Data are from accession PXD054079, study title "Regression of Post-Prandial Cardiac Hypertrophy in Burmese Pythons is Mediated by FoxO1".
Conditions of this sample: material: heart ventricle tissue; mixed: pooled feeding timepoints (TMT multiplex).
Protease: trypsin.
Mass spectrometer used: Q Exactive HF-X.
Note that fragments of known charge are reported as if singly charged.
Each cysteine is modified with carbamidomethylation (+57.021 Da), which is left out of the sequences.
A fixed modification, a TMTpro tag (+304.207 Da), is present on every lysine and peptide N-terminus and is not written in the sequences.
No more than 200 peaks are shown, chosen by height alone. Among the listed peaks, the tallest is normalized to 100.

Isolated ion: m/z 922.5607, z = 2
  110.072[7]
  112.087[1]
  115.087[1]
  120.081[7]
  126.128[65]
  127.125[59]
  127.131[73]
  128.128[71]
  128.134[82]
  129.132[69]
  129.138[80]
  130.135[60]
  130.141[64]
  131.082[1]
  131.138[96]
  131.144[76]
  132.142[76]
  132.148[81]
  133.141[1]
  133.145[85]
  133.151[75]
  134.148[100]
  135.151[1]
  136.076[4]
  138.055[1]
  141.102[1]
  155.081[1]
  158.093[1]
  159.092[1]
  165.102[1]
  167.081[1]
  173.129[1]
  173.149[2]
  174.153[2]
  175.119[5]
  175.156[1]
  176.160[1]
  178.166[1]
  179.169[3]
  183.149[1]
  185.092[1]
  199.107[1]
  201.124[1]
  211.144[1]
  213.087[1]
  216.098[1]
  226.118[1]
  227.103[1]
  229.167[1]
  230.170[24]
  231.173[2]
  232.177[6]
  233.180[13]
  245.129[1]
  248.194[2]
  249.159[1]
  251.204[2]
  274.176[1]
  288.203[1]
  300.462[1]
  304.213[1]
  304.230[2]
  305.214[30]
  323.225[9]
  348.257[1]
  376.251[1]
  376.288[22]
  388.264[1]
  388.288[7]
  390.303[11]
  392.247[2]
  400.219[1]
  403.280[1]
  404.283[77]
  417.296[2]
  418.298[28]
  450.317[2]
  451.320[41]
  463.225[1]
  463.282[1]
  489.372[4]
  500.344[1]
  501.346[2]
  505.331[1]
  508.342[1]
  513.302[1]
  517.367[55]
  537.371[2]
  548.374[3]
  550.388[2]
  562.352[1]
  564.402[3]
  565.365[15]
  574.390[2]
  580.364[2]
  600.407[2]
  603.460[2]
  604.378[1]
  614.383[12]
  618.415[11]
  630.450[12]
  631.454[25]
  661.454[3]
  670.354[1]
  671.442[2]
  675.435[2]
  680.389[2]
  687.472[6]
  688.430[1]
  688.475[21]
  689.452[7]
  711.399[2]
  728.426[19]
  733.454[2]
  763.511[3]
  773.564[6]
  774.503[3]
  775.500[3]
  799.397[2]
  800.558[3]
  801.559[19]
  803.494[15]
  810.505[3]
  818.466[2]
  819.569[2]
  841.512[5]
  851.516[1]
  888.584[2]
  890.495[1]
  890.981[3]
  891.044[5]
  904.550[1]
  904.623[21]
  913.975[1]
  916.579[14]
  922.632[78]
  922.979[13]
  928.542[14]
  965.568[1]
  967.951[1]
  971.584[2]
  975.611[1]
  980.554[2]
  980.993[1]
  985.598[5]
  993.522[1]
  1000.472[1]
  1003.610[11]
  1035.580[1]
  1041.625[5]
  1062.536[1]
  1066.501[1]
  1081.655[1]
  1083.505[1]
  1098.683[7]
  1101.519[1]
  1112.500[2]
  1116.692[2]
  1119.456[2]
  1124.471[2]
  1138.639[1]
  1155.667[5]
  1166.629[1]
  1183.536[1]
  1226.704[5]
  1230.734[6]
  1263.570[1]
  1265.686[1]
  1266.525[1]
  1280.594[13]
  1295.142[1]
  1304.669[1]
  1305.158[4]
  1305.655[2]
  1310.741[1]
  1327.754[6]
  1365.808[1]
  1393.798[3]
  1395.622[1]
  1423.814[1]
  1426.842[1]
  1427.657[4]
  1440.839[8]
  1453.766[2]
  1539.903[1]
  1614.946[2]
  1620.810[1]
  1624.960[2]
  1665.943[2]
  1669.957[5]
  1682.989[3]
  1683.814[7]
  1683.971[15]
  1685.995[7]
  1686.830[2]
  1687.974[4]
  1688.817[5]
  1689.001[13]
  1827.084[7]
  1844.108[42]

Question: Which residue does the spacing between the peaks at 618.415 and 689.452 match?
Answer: Taking the difference yields 71.037, in agreement with alanine (A), residue mass 71.037.

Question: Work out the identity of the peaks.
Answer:
y1 +K 451.32
y2 +Y 614.38
y3 +N 728.43
y4 +I 841.51
y5 +S 928.54
y6 +L 1041.63
y7 +N 1155.67
y8 +A 1226.70
y9 +T 1327.75
y10 +L 1440.84
b1 +V 404.28
b2 +L 517.37
b3 +T 618.42
b4 +A 689.45
b5 +N 803.49
b6 +L 916.58
b7 +S 1003.61
b8 +I 1116.69
b9 +N 1230.73
b10 +Y 1393.80
y3-17 711.40
y7-17 1138.64
y10-17 1423.81
b3-18 600.41
b4-18 671.44
b7-18 985.60
b8-18 1098.68
a1 376.29
a2 489.37
a4 661.45
a5 775.50
a6 888.58
a7 975.61
a10 1365.81
precursor 1844.11
internal-LS-28 173.13
internal-LS 201.12
internal-LTAN 400.22
imm Y 136.08
intact tag 305.21
reporter ion 126.13
reporter ion 127.13
reporter ion 127.13
reporter ion 128.13
reporter ion 128.13
reporter ion 129.13
reporter ion 129.14
reporter ion 130.14
reporter ion 130.14
reporter ion 131.14
reporter ion 131.14
reporter ion 132.14
reporter ion 132.15
reporter ion 133.14
reporter ion 133.15
reporter ion 133.15
reporter ion 134.15
reporter ion 135.15

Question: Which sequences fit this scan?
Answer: VLTANLSINYK
Certainty: secure
Also possible: none found

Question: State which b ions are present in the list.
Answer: b1, b2, b3, b4, b5, b6, b7, b8, b9 and b10.

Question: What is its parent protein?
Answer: Acyl-coenzyme A thioesterase THEM4 (THEM4, A0A9F2N6E3), residues 172 to 182.

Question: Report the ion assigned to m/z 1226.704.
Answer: The ion observed at m/z 1226.704 is y8. It represents the last 8 residues (ANLSINYK), charge 1+.

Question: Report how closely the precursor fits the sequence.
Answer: Expected m/z 922.5605; deviation +0.2 ppm.